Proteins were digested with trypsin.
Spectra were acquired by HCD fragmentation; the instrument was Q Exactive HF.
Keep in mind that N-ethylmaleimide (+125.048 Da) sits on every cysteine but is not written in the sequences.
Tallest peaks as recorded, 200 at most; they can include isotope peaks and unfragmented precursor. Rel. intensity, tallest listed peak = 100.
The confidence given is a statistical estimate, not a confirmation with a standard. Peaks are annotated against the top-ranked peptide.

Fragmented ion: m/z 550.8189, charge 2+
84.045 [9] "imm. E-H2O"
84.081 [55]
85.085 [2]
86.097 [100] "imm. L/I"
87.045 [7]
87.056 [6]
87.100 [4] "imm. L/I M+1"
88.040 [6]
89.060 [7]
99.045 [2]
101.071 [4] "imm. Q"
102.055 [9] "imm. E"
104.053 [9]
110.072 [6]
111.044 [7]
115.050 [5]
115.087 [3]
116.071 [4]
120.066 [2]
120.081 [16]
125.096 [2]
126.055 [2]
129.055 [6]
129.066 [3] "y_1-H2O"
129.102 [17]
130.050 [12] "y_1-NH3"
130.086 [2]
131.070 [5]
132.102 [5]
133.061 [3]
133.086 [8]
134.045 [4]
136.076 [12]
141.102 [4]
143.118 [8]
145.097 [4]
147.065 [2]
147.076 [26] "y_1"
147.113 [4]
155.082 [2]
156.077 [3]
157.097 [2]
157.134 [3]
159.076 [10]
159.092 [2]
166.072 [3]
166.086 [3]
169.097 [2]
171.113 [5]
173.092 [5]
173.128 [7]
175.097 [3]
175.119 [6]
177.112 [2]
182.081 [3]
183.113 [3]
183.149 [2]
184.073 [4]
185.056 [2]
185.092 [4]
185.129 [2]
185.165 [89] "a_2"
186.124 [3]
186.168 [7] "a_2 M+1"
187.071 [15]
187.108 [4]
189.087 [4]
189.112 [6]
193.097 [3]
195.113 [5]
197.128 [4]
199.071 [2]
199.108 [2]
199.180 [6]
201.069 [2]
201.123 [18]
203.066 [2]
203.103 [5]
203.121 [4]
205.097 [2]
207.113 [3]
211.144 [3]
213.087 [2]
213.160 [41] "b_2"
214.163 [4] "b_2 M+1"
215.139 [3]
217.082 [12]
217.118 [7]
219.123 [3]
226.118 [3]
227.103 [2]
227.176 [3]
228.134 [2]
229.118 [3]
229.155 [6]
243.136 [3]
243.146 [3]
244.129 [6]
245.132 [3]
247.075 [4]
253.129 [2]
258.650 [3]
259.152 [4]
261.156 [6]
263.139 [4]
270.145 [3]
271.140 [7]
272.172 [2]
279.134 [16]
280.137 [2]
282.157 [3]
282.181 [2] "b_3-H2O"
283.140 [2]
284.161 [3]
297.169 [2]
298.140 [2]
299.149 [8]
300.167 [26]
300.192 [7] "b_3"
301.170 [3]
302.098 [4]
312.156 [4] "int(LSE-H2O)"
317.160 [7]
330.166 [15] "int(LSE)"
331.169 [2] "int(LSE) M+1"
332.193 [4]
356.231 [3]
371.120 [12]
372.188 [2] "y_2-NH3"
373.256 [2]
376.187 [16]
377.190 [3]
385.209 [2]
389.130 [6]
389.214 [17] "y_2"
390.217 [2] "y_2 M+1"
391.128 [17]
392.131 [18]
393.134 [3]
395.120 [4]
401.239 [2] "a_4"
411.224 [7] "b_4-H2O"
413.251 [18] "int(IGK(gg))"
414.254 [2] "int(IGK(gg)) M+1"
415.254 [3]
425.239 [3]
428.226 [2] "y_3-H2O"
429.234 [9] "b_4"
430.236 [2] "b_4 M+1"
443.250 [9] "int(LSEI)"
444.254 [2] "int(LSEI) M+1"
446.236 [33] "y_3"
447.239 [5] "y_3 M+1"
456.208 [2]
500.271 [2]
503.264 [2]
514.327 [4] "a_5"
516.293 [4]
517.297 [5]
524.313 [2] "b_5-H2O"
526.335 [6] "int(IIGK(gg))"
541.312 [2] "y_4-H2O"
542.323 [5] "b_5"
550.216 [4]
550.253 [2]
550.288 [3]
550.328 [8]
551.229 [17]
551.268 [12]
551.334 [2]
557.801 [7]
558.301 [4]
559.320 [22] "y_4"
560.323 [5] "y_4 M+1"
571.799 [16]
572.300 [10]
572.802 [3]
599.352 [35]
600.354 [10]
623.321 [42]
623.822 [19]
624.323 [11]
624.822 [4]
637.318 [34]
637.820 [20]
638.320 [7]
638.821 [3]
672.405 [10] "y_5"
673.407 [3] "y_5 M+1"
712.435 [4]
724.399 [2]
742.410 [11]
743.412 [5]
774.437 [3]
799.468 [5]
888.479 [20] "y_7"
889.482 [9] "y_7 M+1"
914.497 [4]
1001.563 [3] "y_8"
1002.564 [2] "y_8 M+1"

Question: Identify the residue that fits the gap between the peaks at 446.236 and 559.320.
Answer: Gap of 113.084 observed, consistent with residue mass 113.084 for leucine or isoleucine (L/I).

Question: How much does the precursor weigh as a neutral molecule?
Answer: The neutral mass is 1099.623 Da, from (m/z − 1.00728) × 2.

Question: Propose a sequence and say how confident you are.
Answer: VLSEIIGK(gg)Q
Conf.: confident

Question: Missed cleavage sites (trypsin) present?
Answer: None present.

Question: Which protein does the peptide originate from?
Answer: V-type proton ATPase subunit C (vha-11, Q9XXU9), residues 122 to 130.

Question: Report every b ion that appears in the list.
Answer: b2, b3, b4 and b5.